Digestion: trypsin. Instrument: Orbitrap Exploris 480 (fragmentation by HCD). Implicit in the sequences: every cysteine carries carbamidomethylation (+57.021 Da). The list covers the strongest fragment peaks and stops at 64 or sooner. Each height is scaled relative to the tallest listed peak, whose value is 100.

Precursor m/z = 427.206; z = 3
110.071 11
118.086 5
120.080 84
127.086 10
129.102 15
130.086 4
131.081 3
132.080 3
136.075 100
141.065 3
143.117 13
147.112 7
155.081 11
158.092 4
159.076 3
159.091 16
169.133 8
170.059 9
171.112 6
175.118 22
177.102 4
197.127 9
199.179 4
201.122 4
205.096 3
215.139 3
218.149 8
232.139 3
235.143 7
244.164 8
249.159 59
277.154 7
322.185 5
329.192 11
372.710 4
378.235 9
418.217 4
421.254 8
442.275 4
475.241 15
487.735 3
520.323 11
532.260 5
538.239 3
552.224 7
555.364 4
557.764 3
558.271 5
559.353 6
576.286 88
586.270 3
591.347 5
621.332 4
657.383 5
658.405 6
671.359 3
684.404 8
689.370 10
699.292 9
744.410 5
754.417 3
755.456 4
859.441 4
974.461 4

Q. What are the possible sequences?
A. FGTDDSHVVFR (0.99)

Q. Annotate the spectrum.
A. 120.080: imm F; 175.118: y1; 110.071: imm H; 520.323: y4; 329.192: y5 2+; 421.254: y3; 657.383: y5; 744.410: y6; 322.185: y2; 158.092: y1-NH3; 974.461: y8; 177.102: a2; 372.710: y6 2+; 859.441: y7; 487.735: y8 2+; 557.764: y10-H2O 2+; 205.096: b2

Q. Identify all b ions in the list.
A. b2.